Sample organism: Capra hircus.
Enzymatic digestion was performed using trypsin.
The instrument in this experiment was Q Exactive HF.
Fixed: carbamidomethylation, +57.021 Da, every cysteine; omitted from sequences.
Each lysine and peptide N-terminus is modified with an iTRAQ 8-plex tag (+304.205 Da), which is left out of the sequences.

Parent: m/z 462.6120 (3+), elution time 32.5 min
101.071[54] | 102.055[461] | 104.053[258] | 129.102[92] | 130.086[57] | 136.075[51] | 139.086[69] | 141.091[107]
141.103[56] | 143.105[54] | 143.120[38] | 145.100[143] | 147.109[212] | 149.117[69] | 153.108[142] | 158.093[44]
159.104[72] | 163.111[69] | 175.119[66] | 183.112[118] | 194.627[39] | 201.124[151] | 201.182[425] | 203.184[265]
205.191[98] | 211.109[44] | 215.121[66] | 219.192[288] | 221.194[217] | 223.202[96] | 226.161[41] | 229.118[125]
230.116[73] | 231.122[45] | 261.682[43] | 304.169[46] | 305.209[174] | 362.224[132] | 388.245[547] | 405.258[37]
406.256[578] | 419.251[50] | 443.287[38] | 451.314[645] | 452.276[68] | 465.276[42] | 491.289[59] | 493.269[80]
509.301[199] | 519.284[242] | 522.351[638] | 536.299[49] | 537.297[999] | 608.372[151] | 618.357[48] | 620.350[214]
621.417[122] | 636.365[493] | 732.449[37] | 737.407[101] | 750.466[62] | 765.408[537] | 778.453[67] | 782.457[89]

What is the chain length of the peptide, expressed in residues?
Number of residues: 7.

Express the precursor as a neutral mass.
1384.814 Da, where the mass equals 3 times (m/z − 1.00728).

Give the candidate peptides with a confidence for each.
TMVEVAK
P(correct): 99%

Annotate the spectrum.
  102.06 imm E
  104.05 imm M
  201.12 internal VE-CO
  226.16 y1(2+)
  229.12 internal VE
  261.68 y2(2+)
  305.21 whole tag
  406.26 b1
  451.31 y1
  509.30 a2
  519.28 b2-H2O
  522.35 y2
  537.30 b2
  608.37 a3
  618.36 b3-H2O
  621.42 y3
  636.37 b3
  732.45 y4-H2O
  737.41 a4
  750.47 y4
  765.41 b4

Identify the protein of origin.
Tetratricopeptide repeat protein 38 (A0A8C2NNF9), residues 95 to 101; it is shared, with other genes numbering 3.